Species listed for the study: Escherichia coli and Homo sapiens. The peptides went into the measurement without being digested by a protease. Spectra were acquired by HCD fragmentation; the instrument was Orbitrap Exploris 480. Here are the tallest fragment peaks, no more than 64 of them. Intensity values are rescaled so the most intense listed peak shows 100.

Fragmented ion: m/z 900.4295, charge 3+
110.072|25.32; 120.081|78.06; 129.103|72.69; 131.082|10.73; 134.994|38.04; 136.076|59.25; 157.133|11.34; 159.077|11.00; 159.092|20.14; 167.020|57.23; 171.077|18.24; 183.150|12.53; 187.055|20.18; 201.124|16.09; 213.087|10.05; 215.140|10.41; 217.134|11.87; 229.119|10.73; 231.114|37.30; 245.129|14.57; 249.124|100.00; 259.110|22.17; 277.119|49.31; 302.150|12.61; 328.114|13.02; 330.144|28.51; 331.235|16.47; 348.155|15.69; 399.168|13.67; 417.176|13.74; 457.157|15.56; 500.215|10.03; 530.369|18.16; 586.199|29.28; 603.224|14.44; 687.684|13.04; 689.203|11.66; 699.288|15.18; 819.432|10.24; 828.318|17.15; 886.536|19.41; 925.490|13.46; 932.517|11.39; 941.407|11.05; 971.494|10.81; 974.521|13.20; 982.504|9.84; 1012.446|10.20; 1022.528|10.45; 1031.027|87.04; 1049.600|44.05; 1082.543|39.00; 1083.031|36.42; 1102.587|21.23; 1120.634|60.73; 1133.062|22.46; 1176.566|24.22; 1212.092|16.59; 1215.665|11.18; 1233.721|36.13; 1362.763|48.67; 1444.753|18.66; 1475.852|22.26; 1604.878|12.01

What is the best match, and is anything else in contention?
- EFASTCPDDEEIELAYEQVAKALK (99%)

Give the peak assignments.
| m/z | ion |
|---|---|
| 120.081 | F immonium |
| 129.103 | y1-18 |
| 131.082 | int. AS-28 |
| 136.076 | Y immonium |
| 159.077 | int. AS |
| 213.087 | int. PD |
| 249.124 | a2 |
| 259.110 | b2-18 |
| 277.119 | b2 |
| 328.114 | int. PDD |
| 330.144 | b3-18 |
| 331.235 | y3 |
| 348.155 | b3 |
| 417.176 | b4-18 |
| 457.157 | int. PDDE |
| 530.369 | y5 |
| 586.199 | int. PDDEE |
| 699.288 | int. PDDEEI |
| 886.536 | y8 |
| 982.504 | y17^2 |
| 1031.027 | y18^2 |
| 1049.600 | y9 |
| 1082.543 | y19^2 |
| 1120.634 | y10 |
| 1133.062 | y20^2 |
| 1176.566 | y21^2 |
| 1212.092 | y22^2 |
| 1233.721 | y11 |
| 1362.763 | y12 |
| 1475.852 | y13 |
| 1604.878 | y14 |

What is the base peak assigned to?
That peak, m/z 249.124, is a2: the first 2 residues (EF), charge 1+, minus CO.

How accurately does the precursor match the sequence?
The deviation from the calculated m/z of 900.4301 is -0.6 ppm.

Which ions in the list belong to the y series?
y3, y5, y8, y9, y10, y11, y12, y13, y14, y17, y18, y19, y20, y21 and y22.